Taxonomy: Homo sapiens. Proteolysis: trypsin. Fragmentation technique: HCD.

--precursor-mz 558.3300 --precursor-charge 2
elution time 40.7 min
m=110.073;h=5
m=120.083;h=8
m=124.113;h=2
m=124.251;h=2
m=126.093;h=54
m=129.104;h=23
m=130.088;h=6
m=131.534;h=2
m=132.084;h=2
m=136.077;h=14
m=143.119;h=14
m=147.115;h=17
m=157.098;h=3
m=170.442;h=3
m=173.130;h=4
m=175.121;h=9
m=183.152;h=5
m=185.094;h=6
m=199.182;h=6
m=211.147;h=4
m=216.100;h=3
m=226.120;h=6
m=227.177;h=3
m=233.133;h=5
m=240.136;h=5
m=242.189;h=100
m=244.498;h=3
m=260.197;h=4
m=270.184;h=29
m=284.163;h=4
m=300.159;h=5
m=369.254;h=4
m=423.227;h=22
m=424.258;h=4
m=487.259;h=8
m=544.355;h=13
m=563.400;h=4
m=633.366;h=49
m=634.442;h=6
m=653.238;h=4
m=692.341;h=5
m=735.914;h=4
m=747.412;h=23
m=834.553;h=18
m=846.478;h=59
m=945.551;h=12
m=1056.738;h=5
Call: (ac)-KVVNPLFEK (moderate); else K(ac)VVNPLFEK (very weak)
The doubt is over which residue is modified.
From protein: Large ribosomal subunit protein eL8 (RPL7A, P62424)
Position in protein: 26-34
Fragment ions for the leading candidate:
m=110.073;h=5 <n/a>
m=120.083;h=8 <F immonium>
m=124.113;h=2 <n/a>
m=124.251;h=2 <n/a>
m=126.093;h=54 <n/a>
m=129.104;h=23 <y1-H2O>
m=130.088;h=6 <y1-NH3>
m=131.534;h=2 <n/a>
m=132.084;h=2 <n/a>
m=136.077;h=14 <n/a>
m=143.119;h=14 <a1>
m=147.115;h=17 <y1>
m=157.098;h=3 <n/a>
m=170.442;h=3 <n/a>
m=173.130;h=4 <n/a>
m=175.121;h=9 <n/a>
m=183.152;h=5 <internal-PL-CO>
m=185.094;h=6 <n/a>
m=199.182;h=6 <n/a>
m=211.147;h=4 <internal-PL>
m=216.100;h=3 <n/a>
m=226.120;h=6 <n/a>
m=227.177;h=3 <n/a>
m=233.133;h=5 <n/a>
m=240.136;h=5 <n/a>
m=242.189;h=100 <a2>
m=244.498;h=3 <n/a>
m=260.197;h=4 <n/a>
m=270.184;h=29 <b2>
m=284.163;h=4 <n/a>
m=300.159;h=5 <n/a>
m=369.254;h=4 <b3>
m=423.227;h=22 <y3>
m=424.258;h=4 <internal-VNPL>
m=487.259;h=8 <internal-PLFE>
m=544.355;h=13 <n/a>
m=563.400;h=4 <n/a>
m=633.366;h=49 <y5>
m=634.442;h=6 <n/a>
m=653.238;h=4 <n/a>
m=692.341;h=5 <n/a>
m=735.914;h=4 <n/a>
m=747.412;h=23 <y6>
m=834.553;h=18 <n/a>
m=846.478;h=59 <y7>
m=945.551;h=12 <y8>
m=1056.738;h=5 <n/a>